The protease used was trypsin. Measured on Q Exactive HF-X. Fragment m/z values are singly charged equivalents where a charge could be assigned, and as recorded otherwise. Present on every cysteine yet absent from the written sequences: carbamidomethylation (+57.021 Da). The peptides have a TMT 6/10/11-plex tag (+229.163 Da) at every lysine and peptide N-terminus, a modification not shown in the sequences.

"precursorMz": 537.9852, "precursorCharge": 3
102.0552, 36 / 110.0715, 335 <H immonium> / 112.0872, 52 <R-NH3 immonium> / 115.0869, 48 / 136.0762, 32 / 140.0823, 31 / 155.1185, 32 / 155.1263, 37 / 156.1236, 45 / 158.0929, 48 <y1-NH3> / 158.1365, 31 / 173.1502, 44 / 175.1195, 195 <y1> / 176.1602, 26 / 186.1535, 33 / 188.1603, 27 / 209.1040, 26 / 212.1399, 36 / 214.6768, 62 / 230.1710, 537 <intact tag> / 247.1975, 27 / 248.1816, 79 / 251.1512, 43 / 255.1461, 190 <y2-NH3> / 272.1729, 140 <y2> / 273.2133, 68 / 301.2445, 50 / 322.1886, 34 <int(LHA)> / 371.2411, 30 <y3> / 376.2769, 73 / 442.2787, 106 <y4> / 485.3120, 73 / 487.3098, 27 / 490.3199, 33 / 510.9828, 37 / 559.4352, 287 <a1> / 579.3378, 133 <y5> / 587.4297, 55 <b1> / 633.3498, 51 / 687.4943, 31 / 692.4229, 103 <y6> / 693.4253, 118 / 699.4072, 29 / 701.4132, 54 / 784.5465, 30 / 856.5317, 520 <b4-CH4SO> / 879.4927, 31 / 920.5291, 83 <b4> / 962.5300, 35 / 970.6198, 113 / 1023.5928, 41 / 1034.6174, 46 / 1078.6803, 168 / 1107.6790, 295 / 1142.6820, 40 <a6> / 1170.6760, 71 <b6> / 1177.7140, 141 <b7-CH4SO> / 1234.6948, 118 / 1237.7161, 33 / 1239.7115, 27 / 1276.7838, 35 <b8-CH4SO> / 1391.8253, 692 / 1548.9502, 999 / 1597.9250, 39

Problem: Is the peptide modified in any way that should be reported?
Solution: Yes, modified as follows: oxidation on M2.

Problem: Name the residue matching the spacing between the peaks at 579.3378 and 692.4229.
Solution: gap=113.0851; residue=leucine or isoleucine (L/I); residue mass=113.0841

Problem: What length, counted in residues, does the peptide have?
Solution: A total of 10 residues.

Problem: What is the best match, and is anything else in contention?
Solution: KM(ox)ADLHAVPR
Conf.: 0.99
Runners-up: nothing close

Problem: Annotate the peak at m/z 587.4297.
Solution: Peak m/z 587.4297 -> b1: the first residue (K), charge 1+.